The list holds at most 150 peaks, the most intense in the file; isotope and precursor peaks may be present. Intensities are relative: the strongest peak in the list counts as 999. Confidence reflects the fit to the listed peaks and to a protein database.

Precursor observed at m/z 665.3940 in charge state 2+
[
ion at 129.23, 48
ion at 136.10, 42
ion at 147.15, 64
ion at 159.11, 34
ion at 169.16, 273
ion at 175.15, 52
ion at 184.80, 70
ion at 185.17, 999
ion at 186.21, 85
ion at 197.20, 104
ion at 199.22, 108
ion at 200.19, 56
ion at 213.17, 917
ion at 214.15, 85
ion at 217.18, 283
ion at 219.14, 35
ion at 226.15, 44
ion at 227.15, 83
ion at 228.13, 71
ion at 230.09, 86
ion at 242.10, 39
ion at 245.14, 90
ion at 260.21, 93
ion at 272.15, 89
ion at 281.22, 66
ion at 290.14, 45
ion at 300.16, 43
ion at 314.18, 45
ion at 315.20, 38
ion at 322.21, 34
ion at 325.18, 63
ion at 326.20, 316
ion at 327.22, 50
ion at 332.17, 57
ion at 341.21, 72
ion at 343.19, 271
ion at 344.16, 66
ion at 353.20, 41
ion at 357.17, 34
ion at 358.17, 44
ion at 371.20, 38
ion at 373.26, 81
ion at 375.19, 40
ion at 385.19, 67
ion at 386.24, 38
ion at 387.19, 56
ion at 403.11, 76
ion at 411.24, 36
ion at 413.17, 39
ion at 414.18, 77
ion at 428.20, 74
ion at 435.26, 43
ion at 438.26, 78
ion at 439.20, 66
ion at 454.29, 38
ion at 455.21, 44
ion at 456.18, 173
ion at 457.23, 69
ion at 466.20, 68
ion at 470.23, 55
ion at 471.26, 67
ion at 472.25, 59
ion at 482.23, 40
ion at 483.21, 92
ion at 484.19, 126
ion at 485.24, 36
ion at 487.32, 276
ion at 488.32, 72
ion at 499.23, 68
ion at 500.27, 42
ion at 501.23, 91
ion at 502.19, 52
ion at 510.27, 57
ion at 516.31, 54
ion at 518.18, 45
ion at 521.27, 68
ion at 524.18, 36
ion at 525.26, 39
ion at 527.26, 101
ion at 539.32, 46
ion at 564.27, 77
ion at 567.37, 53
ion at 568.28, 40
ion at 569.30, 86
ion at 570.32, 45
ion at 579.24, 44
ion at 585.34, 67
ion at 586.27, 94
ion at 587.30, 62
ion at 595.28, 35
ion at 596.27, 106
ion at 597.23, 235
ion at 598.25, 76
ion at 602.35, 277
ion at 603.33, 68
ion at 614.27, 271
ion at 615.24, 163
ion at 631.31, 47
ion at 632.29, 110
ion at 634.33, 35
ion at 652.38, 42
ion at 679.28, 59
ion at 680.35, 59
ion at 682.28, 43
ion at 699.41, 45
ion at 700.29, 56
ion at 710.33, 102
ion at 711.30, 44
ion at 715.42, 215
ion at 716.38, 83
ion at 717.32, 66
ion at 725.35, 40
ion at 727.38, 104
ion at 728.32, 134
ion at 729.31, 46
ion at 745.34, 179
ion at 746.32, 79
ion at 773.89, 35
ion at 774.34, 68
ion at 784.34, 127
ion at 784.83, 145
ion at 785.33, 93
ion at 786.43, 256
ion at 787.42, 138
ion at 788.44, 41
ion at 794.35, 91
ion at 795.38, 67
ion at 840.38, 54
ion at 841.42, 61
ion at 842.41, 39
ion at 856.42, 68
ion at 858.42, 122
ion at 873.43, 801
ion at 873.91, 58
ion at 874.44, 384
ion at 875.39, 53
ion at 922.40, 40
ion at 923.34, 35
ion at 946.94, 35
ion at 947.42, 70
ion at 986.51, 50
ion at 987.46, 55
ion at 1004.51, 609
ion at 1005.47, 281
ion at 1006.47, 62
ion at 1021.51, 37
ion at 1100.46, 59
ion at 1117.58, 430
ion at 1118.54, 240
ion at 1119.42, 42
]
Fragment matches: y1 at 147.15; a2 at 185.17; b2 at 213.17; y2-H2O at 242.10; y2 at 260.21; b3 at 326.20; y3 at 373.26; y4-NH3 at 470.23; y4 at 487.32; y4 13C at 488.32; a5 at 516.31; b6-H2O at 597.23; b6-H2O 13C at 598.25; y5 at 602.35; y5 13C at 603.33; b7-H2O at 710.33; b7-H2O 13C at 711.30; y6 at 715.42; y6 13C at 716.38; b7 at 728.32; b7 13C at 729.31; y7 at 786.43; y7 13C at 787.42; y8-NH3 at 856.42; y8 at 873.43; y9-H2O at 986.51; y9-NH3 at 987.46; y9 at 1004.51; y9 13C at 1005.47; y10 at 1117.58; y10 13C at 1118.54
Sequence: VIIMSAIDNLIK [0.99]
Elemental formula: C60H108N14O17S | Calculated monoisotopic mass: 1328.7738 Da | Mass error: -0.2 ppm | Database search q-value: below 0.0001 | From protein: N-acetyl-gamma-glutamyl-phosphate reductase (argC, Q110V5) | Precursor neutral mass: 1328.773 Da | Order taken from the database: V1-I2

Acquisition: Organism(s): Trichodesmium erythraeum IMS101. Experimental condition: strain: IMS101. Protease for the digest: trypsin. Recorded on Orbitrap Fusion. Fragment masses are of low resolution, good to about 0.5 m/z.